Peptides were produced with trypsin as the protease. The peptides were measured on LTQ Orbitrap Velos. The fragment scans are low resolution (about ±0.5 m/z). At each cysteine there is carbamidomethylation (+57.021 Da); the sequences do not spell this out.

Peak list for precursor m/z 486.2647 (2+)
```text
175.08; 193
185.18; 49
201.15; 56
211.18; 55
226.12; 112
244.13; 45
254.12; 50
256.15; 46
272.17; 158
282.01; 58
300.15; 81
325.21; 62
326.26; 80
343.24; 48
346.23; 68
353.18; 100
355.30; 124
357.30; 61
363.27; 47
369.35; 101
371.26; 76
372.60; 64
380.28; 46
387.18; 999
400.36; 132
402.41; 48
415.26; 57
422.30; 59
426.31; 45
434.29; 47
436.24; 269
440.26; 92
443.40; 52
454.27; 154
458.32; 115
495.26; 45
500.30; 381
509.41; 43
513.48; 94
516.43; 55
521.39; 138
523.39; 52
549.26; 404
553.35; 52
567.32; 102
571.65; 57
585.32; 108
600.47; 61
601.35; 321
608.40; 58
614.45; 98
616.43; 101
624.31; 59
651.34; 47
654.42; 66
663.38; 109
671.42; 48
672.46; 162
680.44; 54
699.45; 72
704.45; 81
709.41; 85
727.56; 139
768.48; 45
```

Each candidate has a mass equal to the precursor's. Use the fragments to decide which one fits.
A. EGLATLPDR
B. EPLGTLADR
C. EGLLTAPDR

Candidate A: EGLATLPDR. The number of matched b and y ions is 8 for A, 1 for B and 6 for C.

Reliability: 99%
Peak annotations:
- y1, 175.08
- y3, 387.18
- y4, 500.30
- y5, 601.35
- y6, 672.46
- b3, 300.15
- b4, 371.26
- b6, 585.32
- y7-NH3, 768.48
- b4-H2O, 353.18
- b5-H2O, 454.27
- b6-H2O, 567.32
- a4, 343.24
- a3 or y2-H2O, 272.17